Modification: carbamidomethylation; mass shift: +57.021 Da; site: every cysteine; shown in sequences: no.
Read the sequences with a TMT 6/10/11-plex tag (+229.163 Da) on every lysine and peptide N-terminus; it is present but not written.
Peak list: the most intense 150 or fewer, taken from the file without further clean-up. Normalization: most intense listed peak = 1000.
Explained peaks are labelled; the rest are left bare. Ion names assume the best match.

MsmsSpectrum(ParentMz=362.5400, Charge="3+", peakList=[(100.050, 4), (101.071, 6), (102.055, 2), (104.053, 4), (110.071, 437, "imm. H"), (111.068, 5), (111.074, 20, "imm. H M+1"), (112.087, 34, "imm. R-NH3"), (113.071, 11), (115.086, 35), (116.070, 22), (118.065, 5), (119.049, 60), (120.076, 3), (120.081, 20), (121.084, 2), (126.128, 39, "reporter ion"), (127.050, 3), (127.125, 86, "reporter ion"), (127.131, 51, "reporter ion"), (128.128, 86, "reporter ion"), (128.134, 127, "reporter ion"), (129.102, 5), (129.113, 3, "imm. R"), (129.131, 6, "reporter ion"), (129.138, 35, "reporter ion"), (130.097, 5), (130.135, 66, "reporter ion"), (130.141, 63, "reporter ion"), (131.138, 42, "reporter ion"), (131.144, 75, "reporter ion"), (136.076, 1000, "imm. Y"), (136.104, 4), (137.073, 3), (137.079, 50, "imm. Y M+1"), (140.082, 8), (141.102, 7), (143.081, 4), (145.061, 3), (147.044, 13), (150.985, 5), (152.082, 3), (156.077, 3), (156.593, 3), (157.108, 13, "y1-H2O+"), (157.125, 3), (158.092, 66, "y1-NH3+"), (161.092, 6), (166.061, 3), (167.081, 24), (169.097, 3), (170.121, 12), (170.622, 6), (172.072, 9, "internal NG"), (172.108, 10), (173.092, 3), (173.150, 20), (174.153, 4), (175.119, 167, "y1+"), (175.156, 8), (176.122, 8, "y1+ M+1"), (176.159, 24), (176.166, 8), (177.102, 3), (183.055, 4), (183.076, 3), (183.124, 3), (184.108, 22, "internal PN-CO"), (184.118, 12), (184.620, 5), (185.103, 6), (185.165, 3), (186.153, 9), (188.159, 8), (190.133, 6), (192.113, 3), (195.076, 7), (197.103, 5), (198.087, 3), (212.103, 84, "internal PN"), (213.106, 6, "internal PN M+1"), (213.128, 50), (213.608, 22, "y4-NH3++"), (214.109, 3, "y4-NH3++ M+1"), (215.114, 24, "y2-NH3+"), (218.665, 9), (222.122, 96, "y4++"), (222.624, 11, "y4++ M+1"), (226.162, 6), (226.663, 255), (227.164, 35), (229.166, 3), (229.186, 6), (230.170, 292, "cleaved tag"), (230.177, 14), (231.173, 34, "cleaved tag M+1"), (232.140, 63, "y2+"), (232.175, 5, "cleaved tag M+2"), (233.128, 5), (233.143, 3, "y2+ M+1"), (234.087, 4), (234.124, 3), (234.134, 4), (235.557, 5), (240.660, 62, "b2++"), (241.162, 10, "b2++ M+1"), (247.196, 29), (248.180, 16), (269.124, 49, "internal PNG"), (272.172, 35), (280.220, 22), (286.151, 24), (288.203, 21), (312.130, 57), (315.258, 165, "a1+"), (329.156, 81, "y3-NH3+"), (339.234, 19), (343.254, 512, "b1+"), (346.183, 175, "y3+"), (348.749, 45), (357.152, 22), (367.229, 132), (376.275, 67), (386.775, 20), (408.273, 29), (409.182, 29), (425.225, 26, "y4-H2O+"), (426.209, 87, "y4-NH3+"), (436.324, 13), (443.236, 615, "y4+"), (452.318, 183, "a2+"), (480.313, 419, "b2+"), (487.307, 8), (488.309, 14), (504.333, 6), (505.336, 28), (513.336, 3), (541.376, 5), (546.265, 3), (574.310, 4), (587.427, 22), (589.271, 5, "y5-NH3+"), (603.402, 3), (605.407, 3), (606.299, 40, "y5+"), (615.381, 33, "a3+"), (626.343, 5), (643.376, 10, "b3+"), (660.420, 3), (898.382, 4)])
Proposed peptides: {"LHYPNGR": "very strong"}
Modifications: only the fixed ones
Elemental formula: C46[13C]4H77N14[15N]O12
Mass error: +0.1 ppm
Intensity explained: 78%
Protein: Glutathione S-transferase A4 (GSTA4, O15217)
Residues whose order the peaks leave open: none

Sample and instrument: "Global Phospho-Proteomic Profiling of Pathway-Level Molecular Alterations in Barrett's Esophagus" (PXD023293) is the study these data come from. Source organism: Homo sapiens. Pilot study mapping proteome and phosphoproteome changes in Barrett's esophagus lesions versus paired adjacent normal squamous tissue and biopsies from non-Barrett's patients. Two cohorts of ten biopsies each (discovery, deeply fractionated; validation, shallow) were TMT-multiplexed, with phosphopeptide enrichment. Proteolysis was carried out with trypsin. Instrument = Q Exactive HF-X. Fragments with a clear isotope pattern were recalculated as singly charged ions.